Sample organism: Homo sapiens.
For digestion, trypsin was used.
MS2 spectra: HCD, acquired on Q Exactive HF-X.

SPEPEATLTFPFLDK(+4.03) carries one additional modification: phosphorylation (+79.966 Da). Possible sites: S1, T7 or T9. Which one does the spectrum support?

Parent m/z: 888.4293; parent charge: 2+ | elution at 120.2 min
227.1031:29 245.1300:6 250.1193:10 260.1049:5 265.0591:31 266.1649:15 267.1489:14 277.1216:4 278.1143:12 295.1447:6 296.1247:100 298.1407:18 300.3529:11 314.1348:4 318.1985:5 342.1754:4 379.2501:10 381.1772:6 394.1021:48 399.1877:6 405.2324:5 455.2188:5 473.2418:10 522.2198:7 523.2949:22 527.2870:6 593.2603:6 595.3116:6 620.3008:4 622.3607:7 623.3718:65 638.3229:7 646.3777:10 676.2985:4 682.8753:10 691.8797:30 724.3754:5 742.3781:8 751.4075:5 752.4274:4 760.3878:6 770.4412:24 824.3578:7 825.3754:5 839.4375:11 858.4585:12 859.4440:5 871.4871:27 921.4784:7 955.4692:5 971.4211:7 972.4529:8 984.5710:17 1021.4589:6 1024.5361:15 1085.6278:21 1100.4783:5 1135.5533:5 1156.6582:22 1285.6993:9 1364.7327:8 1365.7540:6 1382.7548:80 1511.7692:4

The fragment evidence, b2 at 265.0591, b3 at 394.1021 and y12 at 1382.7548, agrees with S1 but not with T7. Looking at b2 at 265.0591, b3 at 394.1021 and y12 at 1382.7548, the match is with S1, not with T9. The answer is S1, corresponding to S(+79.97)PEPEATLTFPFLDK(+4.03).

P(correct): 99%
Peaks accounted for:
227.1031 PE internal
245.1300 FP internal
265.0591 b2
266.1649 y2
296.1247 b3-H3PO4
298.1407 PEA internal
379.2501 y3
394.1021 b3
399.1877 PEAT internal
473.2418 PFLD internal
522.2198 b5-H3PO4
593.2603 b6-H3PO4
623.3718 y5
682.8753 y12-H2O(2+)
691.8797 y12(2+)
752.4274 y6-H2O
770.4412 y6
839.4375 p-H3PO4(2+)
871.4871 y7
984.5710 y8
1085.6278 y9
1156.6582 y10
1285.6993 y11
1364.7327 y12-H2O
1382.7548 y12